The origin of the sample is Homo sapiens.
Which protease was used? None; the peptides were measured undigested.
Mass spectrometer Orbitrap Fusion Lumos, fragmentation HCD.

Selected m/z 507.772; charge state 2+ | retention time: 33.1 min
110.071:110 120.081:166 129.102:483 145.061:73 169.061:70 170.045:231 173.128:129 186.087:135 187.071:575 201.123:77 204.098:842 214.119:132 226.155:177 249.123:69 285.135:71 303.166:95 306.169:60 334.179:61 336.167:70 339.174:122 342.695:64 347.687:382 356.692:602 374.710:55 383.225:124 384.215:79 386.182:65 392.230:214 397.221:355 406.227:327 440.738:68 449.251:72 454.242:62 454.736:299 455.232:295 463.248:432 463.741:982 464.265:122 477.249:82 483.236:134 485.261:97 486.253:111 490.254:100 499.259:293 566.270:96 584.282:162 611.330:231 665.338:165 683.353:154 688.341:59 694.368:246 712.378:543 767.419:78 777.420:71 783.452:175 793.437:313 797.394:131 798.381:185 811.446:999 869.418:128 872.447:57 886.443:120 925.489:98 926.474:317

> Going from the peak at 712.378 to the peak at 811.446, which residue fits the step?
The distance between the peaks is 99.068, which fits the residue mass of valine (V), 99.068.

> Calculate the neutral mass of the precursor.
Using (m/z − 1.00728) × 2, the mass is 1013.529 Da.

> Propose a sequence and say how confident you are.
KPTHFTVNA
Assignment confidence: 99%

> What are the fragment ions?
110.07 [H immonium]; 120.08 [F immonium]; 173.13 [TV-CO internal]; 186.09 [y_2-H2O]; 187.07 [y_2-NH3]; 201.12 [TV internal]; 204.10 [y_2]; 214.12 [VN internal]; 226.16 [b_2]; 249.12 [FT internal]; 285.14 [HF internal]; 303.17 [y_3]; 306.17 [b_5^2+]; 336.17 [PTH internal]; 347.69 [b_6-H2O^2+]; 356.69 [b_6^2+]; 386.18 [THF internal]; 397.22 [b_7-H2O^2+]; 406.23 [b_7^2+]; 454.24 [b_8-H2O^2+]; 454.74 [b_8-NH3^2+]; 463.25 [b_8^2+]; 464.27 [b_4]; 483.24 [PTHF internal]; 499.26 [parent-NH3^2+]; 584.28 [PTHFT internal]; 611.33 [b_5]; 683.35 [PTHFTV internal]; 688.34 [y_6]; 694.37 [b_6-H2O]; 712.38 [b_6]; 783.45 [a_7]; 793.44 [b_7-H2O]; 811.45 [b_7]; 869.42 [y_8-NH3]; 886.44 [y_8]; 925.49 [b_8]

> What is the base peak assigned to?
For m/z 811.446, the assignment is b_7: the first 7 residues (KPTHFTV), charge 1+.

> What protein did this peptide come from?
Filamin-A (FLNA, P21333), residues 891 to 899.

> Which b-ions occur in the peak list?
b2, b4, b5, b6, b7 and b8.

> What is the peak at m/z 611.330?
m/z 611.330 corresponds to b_5, i.e. the first 5 residues (KPTHF), charge 1+.